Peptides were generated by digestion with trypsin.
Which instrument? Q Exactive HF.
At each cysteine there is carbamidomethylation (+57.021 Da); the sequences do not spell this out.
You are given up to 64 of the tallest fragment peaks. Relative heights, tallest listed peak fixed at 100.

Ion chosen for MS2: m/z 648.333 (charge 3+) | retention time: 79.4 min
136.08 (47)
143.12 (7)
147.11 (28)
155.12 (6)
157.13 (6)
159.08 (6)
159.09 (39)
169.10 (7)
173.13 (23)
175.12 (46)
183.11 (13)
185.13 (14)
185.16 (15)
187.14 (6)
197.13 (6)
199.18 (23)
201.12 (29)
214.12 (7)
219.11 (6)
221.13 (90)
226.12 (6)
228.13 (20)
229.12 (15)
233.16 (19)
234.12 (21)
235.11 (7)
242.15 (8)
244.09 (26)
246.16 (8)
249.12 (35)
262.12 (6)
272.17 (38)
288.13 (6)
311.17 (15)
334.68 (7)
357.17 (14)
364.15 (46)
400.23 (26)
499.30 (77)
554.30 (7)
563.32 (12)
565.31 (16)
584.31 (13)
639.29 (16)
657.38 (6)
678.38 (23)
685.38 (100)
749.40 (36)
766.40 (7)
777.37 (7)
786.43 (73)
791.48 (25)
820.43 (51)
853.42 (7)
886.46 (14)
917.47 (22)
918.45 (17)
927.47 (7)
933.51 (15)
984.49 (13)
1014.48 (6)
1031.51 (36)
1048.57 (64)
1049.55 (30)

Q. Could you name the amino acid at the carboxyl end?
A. Arginine [R].

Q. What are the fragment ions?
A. 159.09 immonium W; 175.12 y1; 228.13 internal VAG; 242.15 b3; 272.17 y2; 334.68 y5-NH3(2+); 357.17 b4; 400.23 y3; 499.30 y4; 584.31 b6; 685.38 y5; 786.43 y6; 917.47 y7; 1014.48 y8-NH3; 1031.51 y8

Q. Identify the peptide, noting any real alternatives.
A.
* GAIDQVAGTVNMTWVQPR (confidence 99%)

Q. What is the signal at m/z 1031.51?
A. At m/z 1031.51: y8, corresponding to the last 8 residues (NMTWVQPR), charge 1+.

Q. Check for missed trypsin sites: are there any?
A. Zero missed sites.